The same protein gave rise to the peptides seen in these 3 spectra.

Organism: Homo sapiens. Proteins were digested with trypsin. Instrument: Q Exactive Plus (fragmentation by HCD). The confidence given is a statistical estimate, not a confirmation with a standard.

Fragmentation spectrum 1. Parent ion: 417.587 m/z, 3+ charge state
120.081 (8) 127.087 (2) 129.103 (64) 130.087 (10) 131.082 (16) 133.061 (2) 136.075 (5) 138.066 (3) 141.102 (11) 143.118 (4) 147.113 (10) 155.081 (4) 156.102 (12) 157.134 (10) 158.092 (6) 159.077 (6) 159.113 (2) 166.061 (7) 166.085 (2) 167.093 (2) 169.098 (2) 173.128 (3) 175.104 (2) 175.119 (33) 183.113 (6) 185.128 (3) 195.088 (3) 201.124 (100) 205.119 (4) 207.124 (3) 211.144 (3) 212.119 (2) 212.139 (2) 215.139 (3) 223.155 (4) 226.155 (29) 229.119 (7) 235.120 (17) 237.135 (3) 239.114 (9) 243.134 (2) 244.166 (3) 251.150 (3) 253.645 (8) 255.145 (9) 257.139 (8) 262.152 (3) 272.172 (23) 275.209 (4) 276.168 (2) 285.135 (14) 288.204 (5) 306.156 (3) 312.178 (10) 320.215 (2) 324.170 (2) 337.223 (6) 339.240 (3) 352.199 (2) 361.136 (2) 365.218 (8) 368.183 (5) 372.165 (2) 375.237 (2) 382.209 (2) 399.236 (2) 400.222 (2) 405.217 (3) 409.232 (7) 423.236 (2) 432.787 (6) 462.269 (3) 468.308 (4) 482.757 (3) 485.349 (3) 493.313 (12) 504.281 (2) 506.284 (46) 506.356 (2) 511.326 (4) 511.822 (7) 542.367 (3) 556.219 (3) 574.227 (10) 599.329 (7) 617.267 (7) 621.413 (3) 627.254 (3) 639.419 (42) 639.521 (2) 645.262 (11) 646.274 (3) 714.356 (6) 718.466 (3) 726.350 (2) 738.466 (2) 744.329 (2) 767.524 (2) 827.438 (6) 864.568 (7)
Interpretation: DISAPKPGPLKK (almost certain)
Peak labels: y1 (147.113), y2 (275.209), y4 (485.349), y5 (542.367), y6 (639.419), y6²⁺ (320.215), y7 (767.524), y8 (864.568), y8²⁺ (432.787), y9²⁺ (468.308), y10²⁺ (511.822), b2 (229.119), y1-H2O (129.103), y1-NH3 (130.087), b9-H2O²⁺ (423.236), a2 (201.124), int. PLK (339.240), int. PGPL (365.218), int. PGPLK (493.313)
Looks chimeric with: HFSSDAVPHPR [z=3] - y1 (175.119), y2 (272.172), b2 (285.135), b3 (372.165), y3 (409.232), y4 (506.284), b5 (574.227), b6 (645.262), b7 (744.329)

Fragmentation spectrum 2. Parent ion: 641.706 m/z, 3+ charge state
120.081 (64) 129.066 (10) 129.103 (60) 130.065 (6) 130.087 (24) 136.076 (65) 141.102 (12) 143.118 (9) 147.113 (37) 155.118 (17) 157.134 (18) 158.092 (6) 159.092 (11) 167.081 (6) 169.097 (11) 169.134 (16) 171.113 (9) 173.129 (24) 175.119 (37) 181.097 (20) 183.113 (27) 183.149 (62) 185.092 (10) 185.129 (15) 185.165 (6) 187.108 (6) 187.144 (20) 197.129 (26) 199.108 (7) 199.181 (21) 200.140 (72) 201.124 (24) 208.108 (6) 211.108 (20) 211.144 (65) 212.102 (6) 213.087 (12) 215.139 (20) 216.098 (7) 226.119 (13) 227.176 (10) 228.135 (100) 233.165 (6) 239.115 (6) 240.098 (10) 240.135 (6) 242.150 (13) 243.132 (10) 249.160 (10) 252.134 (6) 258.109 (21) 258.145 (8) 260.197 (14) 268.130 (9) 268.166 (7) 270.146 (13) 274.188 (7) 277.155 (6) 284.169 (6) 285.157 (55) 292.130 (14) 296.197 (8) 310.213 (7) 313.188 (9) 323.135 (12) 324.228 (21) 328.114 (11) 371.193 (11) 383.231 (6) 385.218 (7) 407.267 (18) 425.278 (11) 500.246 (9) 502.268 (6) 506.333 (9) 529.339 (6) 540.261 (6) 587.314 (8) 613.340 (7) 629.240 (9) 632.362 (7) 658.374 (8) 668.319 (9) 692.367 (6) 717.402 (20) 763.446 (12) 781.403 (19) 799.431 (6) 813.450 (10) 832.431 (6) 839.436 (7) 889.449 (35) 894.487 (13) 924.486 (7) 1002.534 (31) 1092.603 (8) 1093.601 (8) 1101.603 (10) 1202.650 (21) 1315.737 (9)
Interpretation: NLGIPIITVLGDSKNNVR (almost certain)
Peak labels: y1 (175.119), y2 (274.188), y6 (717.402), y7 (832.431), y8 (889.449), y9 (1002.534), y10 (1101.603), y11 (1202.650), y12 (1315.737), y12²⁺ (658.374), y14²⁺ (763.446), b2 (228.135), b3 (285.157), y1-NH3 (158.092), y5-NH3 (613.340), b2-NH3 (211.108), b3-NH3 (268.130), a2 (200.140), int. GIP (268.166), int. IPI (324.228), int. PIIT (425.278)

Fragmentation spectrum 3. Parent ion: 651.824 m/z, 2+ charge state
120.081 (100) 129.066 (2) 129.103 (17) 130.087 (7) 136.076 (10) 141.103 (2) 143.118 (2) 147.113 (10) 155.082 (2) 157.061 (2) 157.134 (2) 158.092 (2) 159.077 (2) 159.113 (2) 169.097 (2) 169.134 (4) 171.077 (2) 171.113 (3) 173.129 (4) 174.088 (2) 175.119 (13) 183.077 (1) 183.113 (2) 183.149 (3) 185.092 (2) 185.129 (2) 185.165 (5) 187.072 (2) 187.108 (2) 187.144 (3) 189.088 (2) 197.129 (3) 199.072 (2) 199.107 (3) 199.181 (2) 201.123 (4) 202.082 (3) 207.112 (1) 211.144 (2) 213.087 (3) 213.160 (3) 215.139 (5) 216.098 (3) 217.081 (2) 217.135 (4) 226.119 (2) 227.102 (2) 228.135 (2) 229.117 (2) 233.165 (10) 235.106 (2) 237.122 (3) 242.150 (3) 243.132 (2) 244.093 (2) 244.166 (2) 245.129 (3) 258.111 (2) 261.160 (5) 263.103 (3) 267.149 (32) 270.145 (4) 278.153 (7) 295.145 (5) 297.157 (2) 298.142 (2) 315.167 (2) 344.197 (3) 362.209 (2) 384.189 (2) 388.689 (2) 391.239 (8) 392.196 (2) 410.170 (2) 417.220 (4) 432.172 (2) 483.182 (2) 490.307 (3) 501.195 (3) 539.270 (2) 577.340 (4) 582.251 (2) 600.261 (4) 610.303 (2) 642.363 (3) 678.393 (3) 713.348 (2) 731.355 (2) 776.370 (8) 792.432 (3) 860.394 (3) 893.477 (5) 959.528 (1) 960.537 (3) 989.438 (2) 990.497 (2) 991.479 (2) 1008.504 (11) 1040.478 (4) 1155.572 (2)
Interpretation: FFDTNTSVLMK (almost certain)
Peak labels: y1 (147.113), y2 (278.153), y3 (391.239), y4 (490.307), y5 (577.340), y6 (678.393), y7 (792.432), y8 (893.477), y9 (1008.504), y10 (1155.572), b2 (295.145), b3 (410.170), y1-H2O (129.103), y1-NH3 (130.087), y9-H2O (990.497), y9-NH3 (991.479), a2 (267.149), int. SV-CO (159.113), int. SV-H2O (169.097), int. TS-H2O (171.077), int. VL-CO (185.165), int. SV (187.108), int. TS (189.088), int. DT-H2O (199.072), int. VL (213.160), int. TN (216.098), int. DT (217.081), int. FD (263.103), int. DTNT (432.172), F immonium (120.081)

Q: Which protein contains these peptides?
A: Cytoskeleton-associated protein 5 (CKAP5, Q14008).